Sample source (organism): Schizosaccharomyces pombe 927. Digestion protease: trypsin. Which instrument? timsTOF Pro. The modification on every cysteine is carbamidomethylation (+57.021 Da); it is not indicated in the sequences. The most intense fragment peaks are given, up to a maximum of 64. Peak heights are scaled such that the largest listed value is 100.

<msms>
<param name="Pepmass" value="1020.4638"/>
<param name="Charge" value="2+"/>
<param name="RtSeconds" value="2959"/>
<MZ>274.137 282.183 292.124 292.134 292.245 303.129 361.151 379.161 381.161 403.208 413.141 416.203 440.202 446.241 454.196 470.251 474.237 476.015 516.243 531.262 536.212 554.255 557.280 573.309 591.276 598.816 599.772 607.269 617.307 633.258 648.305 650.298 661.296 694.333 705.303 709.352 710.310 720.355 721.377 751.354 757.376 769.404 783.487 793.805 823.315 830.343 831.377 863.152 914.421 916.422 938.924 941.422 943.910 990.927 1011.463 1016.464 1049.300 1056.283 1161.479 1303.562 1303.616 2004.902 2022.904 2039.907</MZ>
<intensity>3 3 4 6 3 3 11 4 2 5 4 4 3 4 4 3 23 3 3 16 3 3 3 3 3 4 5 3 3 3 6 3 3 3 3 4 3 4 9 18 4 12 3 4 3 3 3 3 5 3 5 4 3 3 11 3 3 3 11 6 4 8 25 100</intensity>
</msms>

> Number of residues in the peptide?
21 residues in total.

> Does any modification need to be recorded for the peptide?
No, none to report.

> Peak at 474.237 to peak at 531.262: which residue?
The separation is 57.025, consistent with glycine (G) at residue mass 57.021.

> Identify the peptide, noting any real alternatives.
1) YQSLSSAGSGSTYGYGAGGNR (confident, 99%)

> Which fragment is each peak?
y_4: 403.208
y_5: 474.237
y_6: 531.262
y_7: 694.333
y_8: 751.354
y_9: 914.421
y_14: 1303.562
y_18^2: 831.377
y_20^2: 938.924
b_2: 292.124
b_3: 379.161
b_3-H2O: 361.151
b_6-H2O: 648.305
parent-H2O^2: 1011.463
parent: 2039.907
int. SSAG: 303.129

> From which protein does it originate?
Uncharacterized protein PB21E7.11 (SPBPB21E7.11, G2TRR9), residues 110 to 130.